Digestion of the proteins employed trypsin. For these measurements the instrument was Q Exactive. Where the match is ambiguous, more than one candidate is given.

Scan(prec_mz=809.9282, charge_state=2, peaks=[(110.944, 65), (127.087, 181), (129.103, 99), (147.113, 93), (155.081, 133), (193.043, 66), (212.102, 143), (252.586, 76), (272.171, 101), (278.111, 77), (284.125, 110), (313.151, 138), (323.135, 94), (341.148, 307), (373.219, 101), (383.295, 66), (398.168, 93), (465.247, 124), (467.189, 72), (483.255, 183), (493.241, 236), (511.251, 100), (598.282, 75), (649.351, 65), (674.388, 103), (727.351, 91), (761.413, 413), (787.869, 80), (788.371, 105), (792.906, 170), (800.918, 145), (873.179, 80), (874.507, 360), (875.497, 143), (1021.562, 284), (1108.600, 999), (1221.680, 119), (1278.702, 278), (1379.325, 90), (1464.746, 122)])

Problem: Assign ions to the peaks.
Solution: a2 (127.087); b2 (155.081); b3 (212.102); y2 (272.171); internal PGE (284.125); a4 (313.151); b4-H2O (323.135); b4 (341.148); y3 (373.219); b5 (398.168); a6 (483.255); b6-H2O (493.241); b6 (511.251); b7 (598.282); y6 (674.388); y7 (761.413); parent-H2O 2+ (800.918); y8 (874.507); y9 (1021.562); y10 (1108.600); y11 (1221.680); y12 (1278.702); y14 (1464.746)

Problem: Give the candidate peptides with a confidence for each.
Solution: GPGEGISFLSTLSTPR
Est. probability: 99%